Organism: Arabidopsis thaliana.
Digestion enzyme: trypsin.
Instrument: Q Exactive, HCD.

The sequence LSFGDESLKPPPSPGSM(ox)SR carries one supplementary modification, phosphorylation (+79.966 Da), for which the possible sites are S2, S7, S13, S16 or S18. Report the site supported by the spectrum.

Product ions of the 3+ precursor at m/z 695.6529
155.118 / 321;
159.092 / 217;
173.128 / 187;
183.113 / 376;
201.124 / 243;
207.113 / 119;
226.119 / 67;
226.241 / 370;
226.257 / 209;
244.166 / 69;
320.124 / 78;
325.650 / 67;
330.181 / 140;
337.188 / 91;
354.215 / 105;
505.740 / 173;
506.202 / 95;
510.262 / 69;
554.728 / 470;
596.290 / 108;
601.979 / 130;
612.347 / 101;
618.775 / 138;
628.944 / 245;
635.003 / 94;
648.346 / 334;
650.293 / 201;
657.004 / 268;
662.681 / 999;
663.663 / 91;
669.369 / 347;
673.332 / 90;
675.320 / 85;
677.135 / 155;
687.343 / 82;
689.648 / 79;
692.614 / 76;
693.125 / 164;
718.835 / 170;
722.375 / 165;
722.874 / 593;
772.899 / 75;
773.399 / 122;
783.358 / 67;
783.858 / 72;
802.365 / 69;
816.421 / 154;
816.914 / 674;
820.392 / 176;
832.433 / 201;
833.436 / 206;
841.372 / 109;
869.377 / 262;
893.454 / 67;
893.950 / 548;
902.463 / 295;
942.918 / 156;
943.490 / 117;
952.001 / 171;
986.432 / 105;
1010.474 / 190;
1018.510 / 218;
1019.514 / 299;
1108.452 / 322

The site turns out to be S13: LSFGDESLKPPPS(ph)PGSM(ox)SR. The fragment evidence, y(6)^2 at 325.650 and y(6) at 650.293, agrees with S13 but not with S16. Placement on S13 fits y(6)^2 at 325.650 and y(6) at 650.293; placement on S18 does not. The observation of y(10)^2 at 554.728, y(11)^2 at 618.775 and y(10) at 1108.452 is consistent with S13 and inconsistent with S7.

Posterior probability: 0.99
Fragment assignments: 173.128 = a(2) | 183.113 = b(2)-18 | 201.124 = b(2) | 320.124 = internal-FGD | 325.650 = y(6)^2 | 330.181 = b(3)-18 | 505.740 = y(10)-98^2 | 506.202 = y(9)^2 | 554.728 = y(10)^2 | 618.775 = y(11)^2 | 628.944 = y(17)^3 | 650.293 = y(6) | 675.320 = y(12)^2 | 689.648 = precursor-18^3 | 718.835 = y(13)^2 | 783.358 = y(14)^2 | 783.858 = y(14)^2 iso1 | 820.392 = y(16)-98^2 | 869.377 = y(16)^2 | 942.918 = y(17)^2 | 986.432 = y(18)^2 | 1010.474 = y(10)-98 | 1108.452 = y(10)